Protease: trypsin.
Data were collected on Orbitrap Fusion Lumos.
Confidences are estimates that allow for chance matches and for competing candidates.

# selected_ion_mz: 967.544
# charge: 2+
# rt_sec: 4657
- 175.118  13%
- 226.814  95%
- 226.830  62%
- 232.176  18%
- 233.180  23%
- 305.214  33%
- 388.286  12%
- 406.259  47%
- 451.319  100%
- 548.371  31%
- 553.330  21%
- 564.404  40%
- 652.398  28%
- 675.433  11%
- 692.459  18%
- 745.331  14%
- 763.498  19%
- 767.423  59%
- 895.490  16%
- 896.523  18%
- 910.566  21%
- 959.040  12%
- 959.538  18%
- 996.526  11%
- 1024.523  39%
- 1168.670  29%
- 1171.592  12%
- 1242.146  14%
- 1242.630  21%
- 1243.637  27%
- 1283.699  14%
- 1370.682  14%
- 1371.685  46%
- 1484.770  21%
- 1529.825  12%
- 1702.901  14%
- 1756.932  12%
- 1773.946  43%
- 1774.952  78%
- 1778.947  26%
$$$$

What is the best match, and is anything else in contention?
1. [TMTpro]-TFVDQEFAQIK[TMTpro] | 0.99

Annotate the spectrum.
ion	m/z
cleaved tag	305.214
b(1)	406.259
y(1)	451.319
b(2)	553.330
y(2)	564.404
b(3)	652.398
y(3)-NH3	675.433
y(3)	692.459
y(4)	763.498
b(4)	767.423
b(5)	895.490
y(5)	910.566
prec-NH3^2	959.040
prec-NH3^2 13C	959.538
a(6)	996.526
b(6)	1024.523
b(7)	1171.592
b(8)	1242.630
b(8) 13C	1243.637
b(9)	1370.682

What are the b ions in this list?
b1, b2, b3, b4, b5, b6, b7, b8 and b9.

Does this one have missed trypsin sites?
Count: 0.